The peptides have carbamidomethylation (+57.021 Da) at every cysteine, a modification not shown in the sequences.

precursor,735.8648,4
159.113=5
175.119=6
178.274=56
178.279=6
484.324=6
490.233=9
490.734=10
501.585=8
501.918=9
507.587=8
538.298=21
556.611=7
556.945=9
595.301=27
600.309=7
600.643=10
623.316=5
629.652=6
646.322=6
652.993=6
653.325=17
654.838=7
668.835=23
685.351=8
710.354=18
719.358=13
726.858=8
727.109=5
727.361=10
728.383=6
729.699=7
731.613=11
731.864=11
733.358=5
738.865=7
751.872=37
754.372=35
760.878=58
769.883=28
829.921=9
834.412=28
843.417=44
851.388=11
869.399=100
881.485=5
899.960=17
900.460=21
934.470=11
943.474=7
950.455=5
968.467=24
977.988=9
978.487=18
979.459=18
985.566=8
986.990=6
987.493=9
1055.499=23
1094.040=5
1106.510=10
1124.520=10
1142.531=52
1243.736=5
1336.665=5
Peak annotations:
mz,ion
175.119,y1 +R
538.298,y4 +YSL
653.325,y5 +D
754.372,y6 +T
869.399,y7 +D
968.467,y8 +V
1055.499,y9 +S
1142.531,y10 +S
979.459,b8
490.233,b8++
595.301,b10++ +PL
1336.665,b11 +F
668.835,b11++
719.358,b12++ +T
769.883,b13++ +T
843.417,b14++ +F
899.960,b15++ +I
600.309,b15+++
943.474,b16++ +S
986.990,b17++ +S
1094.040,b19++ +VD
729.699,b19+++
851.388,y7-H2O
950.455,y8-H2O
1124.520,y10-H2O
710.354,b12-H2O++
760.878,b13-H2O++
834.412,b14-H2O++
934.470,b16-H2O++
977.988,b17-H2O++
978.487,b17-NH3++
731.613,parent-NH3++++
490.734,b8++ isotope
600.643,b15+++ isotope
731.864,parent-NH3++++ isotope
900.460,b15++ isotope
987.493,b17++ isotope
Likeliest peptide: LDRLNHDDPLFTTFISSVDTDYSLR, 99%
Theoretical neutral mass: 2939.4301 Da
Precursor error: -0.0 ppm
Cleavages seen: 14 of 24
Organism: Saccharomyces cerevisiae

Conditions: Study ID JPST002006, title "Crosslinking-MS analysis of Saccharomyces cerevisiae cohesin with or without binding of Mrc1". This sample is of Saccharomyces cerevisiae origin. Cleaved with trypsin. Mass spectrometer: Orbitrap Fusion Lumos.